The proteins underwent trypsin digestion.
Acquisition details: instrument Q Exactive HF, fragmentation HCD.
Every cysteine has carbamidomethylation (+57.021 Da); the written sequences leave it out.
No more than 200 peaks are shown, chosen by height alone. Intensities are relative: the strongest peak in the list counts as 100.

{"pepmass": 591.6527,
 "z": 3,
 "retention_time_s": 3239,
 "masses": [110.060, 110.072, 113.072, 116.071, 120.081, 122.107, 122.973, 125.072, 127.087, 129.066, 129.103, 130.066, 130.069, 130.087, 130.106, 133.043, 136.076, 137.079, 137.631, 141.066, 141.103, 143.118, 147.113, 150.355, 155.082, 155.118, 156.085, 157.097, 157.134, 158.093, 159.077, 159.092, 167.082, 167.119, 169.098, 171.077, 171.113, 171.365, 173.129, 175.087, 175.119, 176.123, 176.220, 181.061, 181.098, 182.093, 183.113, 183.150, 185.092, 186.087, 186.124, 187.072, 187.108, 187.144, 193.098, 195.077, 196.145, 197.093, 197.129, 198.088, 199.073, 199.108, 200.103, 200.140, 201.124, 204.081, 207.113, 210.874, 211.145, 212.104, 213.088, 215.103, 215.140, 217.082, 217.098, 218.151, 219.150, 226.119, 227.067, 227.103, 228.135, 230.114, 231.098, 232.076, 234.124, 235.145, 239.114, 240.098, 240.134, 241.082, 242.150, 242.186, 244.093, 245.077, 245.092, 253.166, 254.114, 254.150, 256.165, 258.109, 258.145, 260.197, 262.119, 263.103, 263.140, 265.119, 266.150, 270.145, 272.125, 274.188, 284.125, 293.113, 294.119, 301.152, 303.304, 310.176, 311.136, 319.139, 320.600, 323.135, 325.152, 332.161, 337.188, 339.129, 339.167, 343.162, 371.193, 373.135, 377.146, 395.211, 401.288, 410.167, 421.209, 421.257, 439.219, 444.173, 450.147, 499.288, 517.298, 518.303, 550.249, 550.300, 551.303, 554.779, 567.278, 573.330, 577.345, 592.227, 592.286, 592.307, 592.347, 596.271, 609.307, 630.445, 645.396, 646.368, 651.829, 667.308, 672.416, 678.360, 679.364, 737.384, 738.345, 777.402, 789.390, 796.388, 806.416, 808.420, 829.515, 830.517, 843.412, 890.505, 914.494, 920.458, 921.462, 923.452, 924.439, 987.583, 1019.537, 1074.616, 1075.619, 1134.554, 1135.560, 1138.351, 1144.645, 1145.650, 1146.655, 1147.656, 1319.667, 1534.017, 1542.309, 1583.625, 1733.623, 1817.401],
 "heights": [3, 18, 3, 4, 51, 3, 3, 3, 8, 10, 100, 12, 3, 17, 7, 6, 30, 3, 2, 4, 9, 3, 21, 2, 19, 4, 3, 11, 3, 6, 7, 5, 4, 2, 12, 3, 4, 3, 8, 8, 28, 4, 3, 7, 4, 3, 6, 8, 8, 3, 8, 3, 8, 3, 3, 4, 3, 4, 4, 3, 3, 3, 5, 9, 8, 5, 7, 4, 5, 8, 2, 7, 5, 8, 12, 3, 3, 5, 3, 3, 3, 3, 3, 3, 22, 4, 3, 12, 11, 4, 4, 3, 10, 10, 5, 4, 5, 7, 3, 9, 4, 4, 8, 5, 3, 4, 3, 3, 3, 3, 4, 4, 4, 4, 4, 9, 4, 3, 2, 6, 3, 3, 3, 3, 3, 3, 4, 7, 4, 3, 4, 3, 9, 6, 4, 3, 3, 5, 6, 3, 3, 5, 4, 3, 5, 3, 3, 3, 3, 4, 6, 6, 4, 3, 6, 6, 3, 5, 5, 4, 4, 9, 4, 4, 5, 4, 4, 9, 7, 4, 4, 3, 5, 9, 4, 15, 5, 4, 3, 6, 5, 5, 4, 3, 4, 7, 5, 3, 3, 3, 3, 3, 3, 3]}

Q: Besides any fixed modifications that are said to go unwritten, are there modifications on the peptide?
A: Negative.

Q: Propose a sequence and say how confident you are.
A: GVVDEQASSAALKEQLK, probability 0.99

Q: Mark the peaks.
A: 129.103 = a2 | 130.087 = y1-NH3 | 147.113 = y1 | 157.097 = b2 | 212.104 = internal-SAA-H2O | 230.114 = internal-SAA | 242.186 = y2-H2O | 256.165 = b3 | 260.197 = y2 | 371.193 = b4 | 373.135 = internal-DEQ | 444.173 = internal-DEQA | 499.288 = y4-H2O | 517.298 = y4 | 518.303 = y4 iso1 | 573.330 = y11^2 | 645.396 = y5 | 829.515 = y7 | 830.517 = y7 iso1 | 987.583 = y9 | 1074.616 = y10 | 1075.619 = y10 iso1 | 1145.650 = y11 | 1146.655 = y11 iso1 | 1147.656 = y11 iso2

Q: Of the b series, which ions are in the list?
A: b2, b3 and b4.

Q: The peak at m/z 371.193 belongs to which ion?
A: The identity of the m/z 371.193 peak is b4: the first 4 residues (GVVD), charge 1+.

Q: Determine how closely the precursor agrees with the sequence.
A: Expected m/z 591.6511; deviation +2.6 ppm.

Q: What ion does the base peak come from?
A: The signal at m/z 129.103 corresponds to a2, namely the first 2 residues (GV), charge 1+, minus CO.